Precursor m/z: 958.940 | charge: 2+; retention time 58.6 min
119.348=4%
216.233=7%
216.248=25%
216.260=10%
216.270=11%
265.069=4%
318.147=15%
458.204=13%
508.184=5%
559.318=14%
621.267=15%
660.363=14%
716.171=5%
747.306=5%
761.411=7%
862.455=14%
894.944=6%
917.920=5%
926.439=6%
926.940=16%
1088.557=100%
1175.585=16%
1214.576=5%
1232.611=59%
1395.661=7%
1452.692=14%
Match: IGM(ox)M(ox)GYGSPETTTGGNALK - secure
PTMs: oxidation on M3 and oxidation on M4; Formula: C79H129N21O30S2; Matched intensity: 75%; Bond coverage: 10 of 18
Fragment ions:
559.318,y6
660.363,y7
761.411,y8
862.455,y9
1088.557,y11
1175.585,y12
1232.611,y13
1395.661,y14
1452.692,y15
318.147,b3
458.204,b5-CH4SO
621.267,b6-CH4SO
926.940,p-CH4SO^2

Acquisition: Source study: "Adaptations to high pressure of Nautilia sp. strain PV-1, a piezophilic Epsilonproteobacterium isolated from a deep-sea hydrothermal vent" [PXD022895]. Source organism: Nautilia sp. PV-1. Recorded for this sample: strain: PV-1; material: cells; genome: NZ_CP026530. The protein sample was treated with trypsin for digestion. The instrument used was Q Exactive HF.